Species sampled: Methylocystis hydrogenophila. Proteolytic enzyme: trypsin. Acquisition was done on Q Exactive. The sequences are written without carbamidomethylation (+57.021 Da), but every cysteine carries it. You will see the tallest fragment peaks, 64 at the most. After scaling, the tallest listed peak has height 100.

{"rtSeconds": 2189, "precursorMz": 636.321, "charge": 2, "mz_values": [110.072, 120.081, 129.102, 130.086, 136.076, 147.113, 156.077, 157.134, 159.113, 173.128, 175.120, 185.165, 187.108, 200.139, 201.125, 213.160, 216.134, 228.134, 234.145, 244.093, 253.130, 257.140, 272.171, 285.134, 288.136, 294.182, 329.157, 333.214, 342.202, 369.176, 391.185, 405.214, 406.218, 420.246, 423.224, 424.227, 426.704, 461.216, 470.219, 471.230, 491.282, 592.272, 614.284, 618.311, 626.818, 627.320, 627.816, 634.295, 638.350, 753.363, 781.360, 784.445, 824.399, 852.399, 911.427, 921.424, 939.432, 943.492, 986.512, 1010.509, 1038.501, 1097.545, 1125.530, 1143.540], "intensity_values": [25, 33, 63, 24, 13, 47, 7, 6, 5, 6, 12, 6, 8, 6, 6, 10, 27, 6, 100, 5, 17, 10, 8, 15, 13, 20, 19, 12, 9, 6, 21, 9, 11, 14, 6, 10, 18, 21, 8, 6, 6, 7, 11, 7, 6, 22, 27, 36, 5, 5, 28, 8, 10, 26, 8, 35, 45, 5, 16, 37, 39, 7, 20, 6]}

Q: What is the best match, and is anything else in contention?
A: RGDAAYFASVSK [0.99]

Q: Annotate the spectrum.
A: y1+ +K = 147.113, y2+ +S = 234.145, y3+ +V = 333.214, y4+ +S = 420.246, y5+ +A = 491.282, y6+ +F = 638.350, y9+ +AAY = 943.492, b3+ +RGD = 329.157, b5+ +AA = 471.230, b6+ +Y = 634.295, b7+ +F = 781.360, b7++ = 391.185, b8+ +A = 852.399, b8++ = 426.704, b9+ +S = 939.432, b9++ = 470.219, b10+ +V = 1038.501, b11+ +S = 1125.530, y1-H2O+ = 129.102, y1-NH3+ = 130.086, y2-H2O+ = 216.134, b9-H2O+ = 921.424, b9-H2O++ = 461.216, a7+ = 753.363, a8+ = 824.399, a10+ = 1010.509, a11+ = 1097.545, prec-H2O++ = 627.320, SV-CO internal = 159.113, SV internal = 187.108, GDA internal = 244.093, FASV internal = 405.214, imm F = 120.081, imm Y = 136.076, prec-H2O++ 13C = 627.816